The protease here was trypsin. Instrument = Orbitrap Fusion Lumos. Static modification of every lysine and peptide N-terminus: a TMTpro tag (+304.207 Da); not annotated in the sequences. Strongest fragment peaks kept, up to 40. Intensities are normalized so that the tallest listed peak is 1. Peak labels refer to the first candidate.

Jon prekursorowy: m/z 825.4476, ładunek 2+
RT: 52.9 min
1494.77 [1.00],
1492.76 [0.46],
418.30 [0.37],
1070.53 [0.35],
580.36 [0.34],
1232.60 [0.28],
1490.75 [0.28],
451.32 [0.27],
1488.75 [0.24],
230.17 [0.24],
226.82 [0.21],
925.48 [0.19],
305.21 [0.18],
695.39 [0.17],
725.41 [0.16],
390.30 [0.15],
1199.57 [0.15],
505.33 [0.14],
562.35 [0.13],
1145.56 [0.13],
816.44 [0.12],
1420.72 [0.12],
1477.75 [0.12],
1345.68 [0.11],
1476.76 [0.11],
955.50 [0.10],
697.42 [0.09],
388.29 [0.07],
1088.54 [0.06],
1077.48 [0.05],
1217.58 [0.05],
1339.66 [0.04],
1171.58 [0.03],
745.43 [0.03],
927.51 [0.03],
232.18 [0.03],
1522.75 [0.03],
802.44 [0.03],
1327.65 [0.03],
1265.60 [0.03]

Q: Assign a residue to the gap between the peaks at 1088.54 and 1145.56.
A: Delta = 57.02; match: glycine (G) (residue mass 57.02).

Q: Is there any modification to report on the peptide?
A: The answer is no.

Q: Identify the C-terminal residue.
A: The residue is lysine (K).

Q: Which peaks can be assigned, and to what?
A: [(305.21, "tag ion"), (390.30, "a1"), (418.30, "b1"), (451.32, "y1"), (505.33, "b2"), (562.35, "b3"), (580.36, "y2"), (695.39, "y3"), (697.42, "a4"), (725.41, "b4"), (816.44, "precursor-H2O++"), (925.48, "y5"), (927.51, "a6"), (955.50, "b6"), (1070.53, "b7"), (1088.54, "y6"), (1145.56, "y7"), (1171.58, "a8"), (1199.57, "b8"), (1232.60, "y8")]

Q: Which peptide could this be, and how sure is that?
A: LSGYTEDEK
ID confidence: 99%

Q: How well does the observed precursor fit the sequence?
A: The computed m/z is 825.4475; the error is therefore +0.1 ppm.

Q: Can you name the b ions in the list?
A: b1, b2, b3, b4, b6, b7 and b8.